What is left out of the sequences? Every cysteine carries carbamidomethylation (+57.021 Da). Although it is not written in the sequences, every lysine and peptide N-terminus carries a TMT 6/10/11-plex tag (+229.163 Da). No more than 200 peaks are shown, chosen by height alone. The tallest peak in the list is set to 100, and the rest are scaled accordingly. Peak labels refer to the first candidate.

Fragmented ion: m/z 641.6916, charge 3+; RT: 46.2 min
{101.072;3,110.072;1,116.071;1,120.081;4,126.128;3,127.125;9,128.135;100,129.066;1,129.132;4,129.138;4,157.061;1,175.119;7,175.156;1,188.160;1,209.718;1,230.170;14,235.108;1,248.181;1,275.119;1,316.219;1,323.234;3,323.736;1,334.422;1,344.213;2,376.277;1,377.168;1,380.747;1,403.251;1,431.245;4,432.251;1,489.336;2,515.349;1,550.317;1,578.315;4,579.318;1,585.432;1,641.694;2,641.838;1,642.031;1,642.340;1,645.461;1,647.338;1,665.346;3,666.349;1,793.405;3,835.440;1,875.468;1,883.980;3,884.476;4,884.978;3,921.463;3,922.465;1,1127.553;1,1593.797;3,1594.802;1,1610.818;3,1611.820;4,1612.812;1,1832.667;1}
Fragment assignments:
y1 175.119
y3 645.461
y3++ 323.234
y4++ 380.747
b1 344.213
b2 431.245
b3 578.315
b4 665.346
b5 793.405
b6 921.463
y2-NH3 515.349
b4-H2O 647.338
a1 316.219
a2 403.251
a3 550.317
p+++ 641.694
internal-SF 235.108
immonium Q 101.072
immonium F 120.081
tag ion 230.170
reporter 126.128
reporter 127.125
reporter 128.135
reporter 129.132
reporter 129.138
y3++ 13C 323.736
b2 13C 432.251
b3 13C 579.318
p+++ 13C 642.031
b4 13C 666.349
b6 13C 922.465
Ranked matches:
1. NSFSQQLEDLKR (0.99)
Modifications: only the fixed ones
Elemental formula: C78[13C]8H141N21[15N]2O26
Calculated mass: 1922.0627 Da
Matched intensity: 81%
Protein: Myosin heavy chain 7-like isoform X1 (myh7l, A0AC58H620)
Residues: 1306-1317
Order taken from the database: L7-E8, L10-K11

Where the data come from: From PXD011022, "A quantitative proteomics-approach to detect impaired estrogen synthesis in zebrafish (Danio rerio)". Sample species: Danio rerio. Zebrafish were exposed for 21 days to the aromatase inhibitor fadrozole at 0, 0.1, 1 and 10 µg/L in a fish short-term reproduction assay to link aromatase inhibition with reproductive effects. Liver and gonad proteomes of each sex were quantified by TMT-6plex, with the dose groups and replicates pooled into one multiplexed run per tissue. Sample details: material: liver; time: 21 days exposure. Digestion of the proteins employed trypsin. Tandem mass spectra were obtained on Q Exactive.